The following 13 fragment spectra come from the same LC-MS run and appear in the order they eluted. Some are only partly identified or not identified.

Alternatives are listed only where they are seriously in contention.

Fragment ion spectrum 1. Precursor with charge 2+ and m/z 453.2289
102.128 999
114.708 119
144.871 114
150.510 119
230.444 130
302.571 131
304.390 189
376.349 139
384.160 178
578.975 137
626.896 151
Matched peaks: no assignments
Rank 1: unidentified

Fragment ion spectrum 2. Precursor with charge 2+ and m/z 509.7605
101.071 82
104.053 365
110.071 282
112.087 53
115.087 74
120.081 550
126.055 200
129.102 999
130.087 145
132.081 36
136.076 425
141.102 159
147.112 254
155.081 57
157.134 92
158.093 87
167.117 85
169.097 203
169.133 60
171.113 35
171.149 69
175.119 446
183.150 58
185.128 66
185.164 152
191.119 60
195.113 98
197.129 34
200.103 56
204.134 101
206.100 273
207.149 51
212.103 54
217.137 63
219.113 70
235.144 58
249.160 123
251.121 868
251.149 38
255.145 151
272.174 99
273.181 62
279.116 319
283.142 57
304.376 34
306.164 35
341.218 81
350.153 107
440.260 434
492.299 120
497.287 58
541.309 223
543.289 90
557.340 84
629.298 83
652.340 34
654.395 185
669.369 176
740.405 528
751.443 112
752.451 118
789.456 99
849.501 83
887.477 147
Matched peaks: no assignments
Rank 1: none found

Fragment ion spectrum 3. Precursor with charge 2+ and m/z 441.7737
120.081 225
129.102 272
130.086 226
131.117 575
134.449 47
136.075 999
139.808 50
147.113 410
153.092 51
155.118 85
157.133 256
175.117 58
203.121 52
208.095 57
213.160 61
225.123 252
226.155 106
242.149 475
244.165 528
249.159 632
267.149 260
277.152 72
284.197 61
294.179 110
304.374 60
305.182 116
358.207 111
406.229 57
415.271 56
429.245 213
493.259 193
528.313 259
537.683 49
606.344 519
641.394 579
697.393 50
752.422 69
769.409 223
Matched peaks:
147.11: y1+
244.17: y2+
358.21: y3+
429.25: y4+
528.31: y5+
641.39: y6+
242.15: b2+
129.10: y1-H2O+
130.09: y1-NH3+
226.16: y2-H2O+
752.42: y7-NH3+
225.12: b2-NH3+
284.20: IVA internal
Rank 1: LQIVANPK, probability 98%
Explained intensity: 42%

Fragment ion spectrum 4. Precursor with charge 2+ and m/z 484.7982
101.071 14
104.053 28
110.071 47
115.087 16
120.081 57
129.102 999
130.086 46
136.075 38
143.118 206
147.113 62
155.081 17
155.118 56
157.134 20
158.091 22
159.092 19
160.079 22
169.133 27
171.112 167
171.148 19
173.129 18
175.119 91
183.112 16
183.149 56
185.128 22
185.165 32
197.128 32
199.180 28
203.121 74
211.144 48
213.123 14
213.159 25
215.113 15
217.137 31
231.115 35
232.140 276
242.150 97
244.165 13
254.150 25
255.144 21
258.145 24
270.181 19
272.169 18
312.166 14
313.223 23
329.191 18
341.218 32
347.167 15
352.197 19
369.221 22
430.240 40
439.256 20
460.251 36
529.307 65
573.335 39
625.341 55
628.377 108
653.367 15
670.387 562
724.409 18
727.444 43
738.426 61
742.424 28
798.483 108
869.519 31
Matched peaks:
175.12: y1+
272.17: y2+
329.19: y3+
430.24: y4+
529.31: y5+
628.38: y6+
727.44: y7+
798.48: y8+
869.52: y9+
171.11: b2+
242.15: b3+
341.22: b4+
158.09: y1-NH3+
255.14: y2-NH3+
312.17: y3-NH3+
143.12: a2+
313.22: a4+
258.15: VTG internal
270.18: AVV internal
Rank 1: VAAVVVTGPR, probability 99%
Explained intensity: 27%

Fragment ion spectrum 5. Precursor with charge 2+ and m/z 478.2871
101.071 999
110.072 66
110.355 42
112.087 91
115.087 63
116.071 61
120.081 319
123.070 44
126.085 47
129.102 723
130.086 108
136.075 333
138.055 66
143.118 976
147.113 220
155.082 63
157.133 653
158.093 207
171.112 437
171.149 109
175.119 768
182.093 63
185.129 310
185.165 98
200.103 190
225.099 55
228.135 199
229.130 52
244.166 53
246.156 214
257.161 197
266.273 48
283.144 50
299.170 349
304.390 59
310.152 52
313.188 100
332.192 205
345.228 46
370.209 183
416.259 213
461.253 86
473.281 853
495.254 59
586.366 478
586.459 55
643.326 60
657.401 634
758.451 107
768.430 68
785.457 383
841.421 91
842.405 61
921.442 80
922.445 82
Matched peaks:
175.12: y1+
416.26: y3+
473.28: y4+
586.37: y5+
657.40: y6+
785.46: y7+
171.11: b2+
299.17: b3+
370.21: b4+
158.09: y1-NH3+
768.43: y7-NH3+
143.12: a2+
157.13: AL-CO internal
185.13: AL internal
200.10: QA internal
228.14: VQ internal
313.19: QAL internal
101.07: Q immonium
112.09: R-NH3 immonium
Rank 1: AVQALGLQR, probability 95%
Explained intensity: 66%

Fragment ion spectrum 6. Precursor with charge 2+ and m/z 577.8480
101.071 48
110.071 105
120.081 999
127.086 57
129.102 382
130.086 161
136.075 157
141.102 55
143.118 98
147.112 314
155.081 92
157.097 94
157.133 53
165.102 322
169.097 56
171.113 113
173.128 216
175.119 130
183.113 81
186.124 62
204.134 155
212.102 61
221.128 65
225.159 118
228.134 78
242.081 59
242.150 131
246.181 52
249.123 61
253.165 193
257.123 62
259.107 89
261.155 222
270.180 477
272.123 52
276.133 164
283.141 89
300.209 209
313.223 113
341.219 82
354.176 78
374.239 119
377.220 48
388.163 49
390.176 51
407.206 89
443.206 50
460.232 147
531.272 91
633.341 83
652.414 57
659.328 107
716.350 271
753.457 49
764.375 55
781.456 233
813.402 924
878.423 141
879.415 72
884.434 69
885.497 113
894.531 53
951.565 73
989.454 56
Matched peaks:
147.11: y1+
204.13: y2+
261.16: y3+
374.24: y4+
885.50: y9+
652.41: b6+
781.46: b7+
894.53: b8+
951.57: b9+
129.10: y1-H2O+
130.09: y1-NH3+
186.12: y2-H2O+
253.17: b2-NH3+
753.46: a7+
Rank 1: LRPTALELGGK, probability 95%
Explained intensity: 24%

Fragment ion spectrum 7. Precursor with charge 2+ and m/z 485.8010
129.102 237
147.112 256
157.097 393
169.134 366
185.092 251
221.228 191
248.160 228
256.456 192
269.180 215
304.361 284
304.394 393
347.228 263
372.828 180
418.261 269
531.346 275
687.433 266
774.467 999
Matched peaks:
147.11: y1+
248.16: y2+
347.23: y3+
418.26: y4+
531.35: y5+
687.43: y7+
774.47: y8+
129.10: y1-H2O+
169.13: a2+
157.10: GV internal
185.09: PS internal
Rank 1: VPSGVLAVTK, probability 99%
Explained intensity: 72%

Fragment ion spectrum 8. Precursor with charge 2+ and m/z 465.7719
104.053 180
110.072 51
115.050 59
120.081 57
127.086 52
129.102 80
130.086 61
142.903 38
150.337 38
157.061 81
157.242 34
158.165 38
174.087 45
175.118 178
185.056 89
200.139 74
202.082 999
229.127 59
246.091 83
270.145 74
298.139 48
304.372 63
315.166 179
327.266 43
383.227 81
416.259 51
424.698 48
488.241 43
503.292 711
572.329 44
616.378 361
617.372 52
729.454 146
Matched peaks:
175.12: y1+
416.26: y4+
503.29: y5+
616.38: y6+
729.45: y7+
202.08: b2+
315.17: b3+
229.13: y2-NH3+
185.06: b2-NH3+
298.14: b3-NH3+
174.09: a2+
Rank 1: SNLISAVAR, probability 90%
Explained intensity: 68%

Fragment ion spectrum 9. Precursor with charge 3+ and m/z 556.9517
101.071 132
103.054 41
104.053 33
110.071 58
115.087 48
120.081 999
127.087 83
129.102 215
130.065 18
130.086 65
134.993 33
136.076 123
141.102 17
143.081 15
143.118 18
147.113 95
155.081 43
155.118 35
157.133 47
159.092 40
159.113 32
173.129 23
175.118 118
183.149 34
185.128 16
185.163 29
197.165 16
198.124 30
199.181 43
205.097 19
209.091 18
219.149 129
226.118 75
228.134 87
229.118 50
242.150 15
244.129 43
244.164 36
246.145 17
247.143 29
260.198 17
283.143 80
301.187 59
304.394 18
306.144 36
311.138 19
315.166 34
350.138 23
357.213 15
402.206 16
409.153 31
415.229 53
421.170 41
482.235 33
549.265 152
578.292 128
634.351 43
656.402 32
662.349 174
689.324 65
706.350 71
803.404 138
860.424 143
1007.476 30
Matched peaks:
147.11: y1+
244.16: y2+
301.19: y3+
415.23: y4+
578.29: y5+
706.35: y6+
803.40: y7+
402.21: y7++
860.42: y8+
244.13: b2+
549.27: b5+
662.35: b6+
129.10: y1-H2O+
130.09: y1-NH3+
689.32: y6-NH3+
226.12: b2-H2O+
634.35: a6+
115.09: AA-CO internal
127.09: GP-CO internal
143.08: AA internal
155.08: GP internal
157.13: AI-CO internal
185.13: AI internal
205.10: FG internal
306.14: YAA internal
421.17: DYAA internal
101.07: Q immonium
120.08: F immonium
136.08: Y immonium
Rank 1: KDYAAIFGPQYNGPK, probability 99%
Explained intensity: 71%

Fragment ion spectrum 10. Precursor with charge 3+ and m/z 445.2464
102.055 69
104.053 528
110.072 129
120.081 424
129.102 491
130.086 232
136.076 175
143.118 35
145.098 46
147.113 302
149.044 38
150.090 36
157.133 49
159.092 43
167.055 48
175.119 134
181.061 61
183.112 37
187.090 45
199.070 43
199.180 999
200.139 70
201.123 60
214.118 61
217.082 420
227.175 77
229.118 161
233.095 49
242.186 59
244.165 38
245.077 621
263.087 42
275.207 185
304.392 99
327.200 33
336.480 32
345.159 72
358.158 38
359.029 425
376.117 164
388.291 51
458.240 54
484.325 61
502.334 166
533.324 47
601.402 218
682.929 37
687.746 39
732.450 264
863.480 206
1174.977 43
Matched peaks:
147.11: y1+
275.21: y2+
388.29: y3+
502.33: y4+
601.40: y5+
863.48: y7+
227.18: b2+
129.10: y1-H2O+
130.09: y1-NH3+
484.33: y4-H2O+
199.18: a2+
201.12: ID-CO internal
214.12: VN internal
217.08: DE-CO internal
229.12: ID internal
242.19: LK internal
245.08: DE internal
263.09: MM internal
327.20: VNL internal
345.16: MVN internal
358.16: IDE internal
376.12: DEM internal
458.24: MVNL internal
102.06: E immonium
104.05: M immonium
Rank 1: LIDEMMVNLKK, probability 99%
Explained intensity: 68%

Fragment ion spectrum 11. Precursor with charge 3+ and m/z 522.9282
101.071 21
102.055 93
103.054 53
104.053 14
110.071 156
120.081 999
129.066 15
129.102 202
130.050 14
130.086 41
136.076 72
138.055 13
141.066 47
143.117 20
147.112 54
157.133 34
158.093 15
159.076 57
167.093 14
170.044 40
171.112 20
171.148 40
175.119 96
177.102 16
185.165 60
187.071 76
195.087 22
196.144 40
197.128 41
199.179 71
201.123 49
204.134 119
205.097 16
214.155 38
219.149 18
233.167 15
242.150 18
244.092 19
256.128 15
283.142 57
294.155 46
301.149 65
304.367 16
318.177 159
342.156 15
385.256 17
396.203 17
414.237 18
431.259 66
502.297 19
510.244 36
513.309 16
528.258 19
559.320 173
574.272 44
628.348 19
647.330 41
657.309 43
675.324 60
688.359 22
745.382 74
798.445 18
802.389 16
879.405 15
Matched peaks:
147.11: y1+
204.13: y2+
318.18: y3+
431.26: y4+
502.30: y5+
559.32: y6+
688.36: y7+
745.38: y8+
294.16: b3+
528.26: b5+
675.32: b6+
879.41: b8+
130.09: y1-NH3+
301.15: y3-NH3+
414.24: y4-NH3+
510.24: b5-H2O+
657.31: b6-H2O+
129.10: a2+
647.33: a6+
101.07: GA-CO internal
129.07: GA internal
159.08: GE-CO internal
167.09: GH-CO internal
177.10: FG-CO internal
187.07: GE internal
195.09: GH internal
205.10: FG internal
242.15: GAI internal
244.09: GEG internal
342.16: GHF internal
102.06: E immonium
110.07: H immonium
120.08: F immonium
Rank 1: VGHFSFFGEGAINGK, probability 99%
Explained intensity: 73%

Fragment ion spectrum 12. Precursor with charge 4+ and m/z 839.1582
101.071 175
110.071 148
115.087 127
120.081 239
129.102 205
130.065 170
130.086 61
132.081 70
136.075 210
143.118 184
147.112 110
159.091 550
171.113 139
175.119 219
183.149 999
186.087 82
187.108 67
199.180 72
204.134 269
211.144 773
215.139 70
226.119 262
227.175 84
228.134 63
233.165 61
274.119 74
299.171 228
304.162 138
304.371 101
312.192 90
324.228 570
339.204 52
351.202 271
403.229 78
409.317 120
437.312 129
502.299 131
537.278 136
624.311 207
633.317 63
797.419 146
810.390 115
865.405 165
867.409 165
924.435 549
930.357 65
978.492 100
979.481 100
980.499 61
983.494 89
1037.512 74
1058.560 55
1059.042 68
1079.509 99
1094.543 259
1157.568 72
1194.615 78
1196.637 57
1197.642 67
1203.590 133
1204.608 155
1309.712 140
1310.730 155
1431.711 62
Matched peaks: no assignments
Rank 1: no peptide assigned

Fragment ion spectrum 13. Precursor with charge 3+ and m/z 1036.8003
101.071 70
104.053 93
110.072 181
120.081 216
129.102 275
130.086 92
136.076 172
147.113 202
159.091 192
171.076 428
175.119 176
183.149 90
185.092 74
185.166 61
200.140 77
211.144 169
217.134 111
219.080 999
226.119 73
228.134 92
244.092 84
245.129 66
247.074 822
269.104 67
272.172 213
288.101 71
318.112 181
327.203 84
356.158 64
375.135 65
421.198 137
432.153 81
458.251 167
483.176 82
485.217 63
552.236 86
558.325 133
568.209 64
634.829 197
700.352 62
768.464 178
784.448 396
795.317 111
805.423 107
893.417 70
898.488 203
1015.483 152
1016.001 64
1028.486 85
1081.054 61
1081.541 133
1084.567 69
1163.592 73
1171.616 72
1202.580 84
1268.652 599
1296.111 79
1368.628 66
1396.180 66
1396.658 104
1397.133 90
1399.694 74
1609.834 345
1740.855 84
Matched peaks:
175.12: y1+
272.17: y2+
458.25: y3+
784.45: y6+
898.49: y7+
1084.57: y8+
1268.65: y10+
634.83: y10++
1399.69: y11+
700.35: y11++
1609.83: y13+
805.42: y13++
247.07: b2+
318.11: b3+
375.14: b4+
432.15: b5+
219.08: a2+
183.15: PL-CO internal
185.09: PS internal
211.14: PL internal
244.09: GEG internal
245.13: LM internal
327.20: PTK internal
421.20: PWH internal
485.22: PSWN internal
104.05: M immonium
110.07: H immonium
159.09: W immonium
Rank 1: DMAGGAGEGGEPWHM[+15.9949]PLMPSWNPTKWPR, probability 95%
Explained intensity: 60%

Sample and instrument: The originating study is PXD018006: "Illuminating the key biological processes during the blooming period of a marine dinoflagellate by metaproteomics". Species of origin: Prorocentrum donghaiense. Conditions of this sample: material: cells (field phytoplankton); setting: coastal sea, dinoflagellate bloom area; extract: tryptic peptides, high-pH reversed-phase fraction. The peptides result from digestion with trypsin. Fragmentation was carried out by HCD, with Q Exactive HF as the instrument.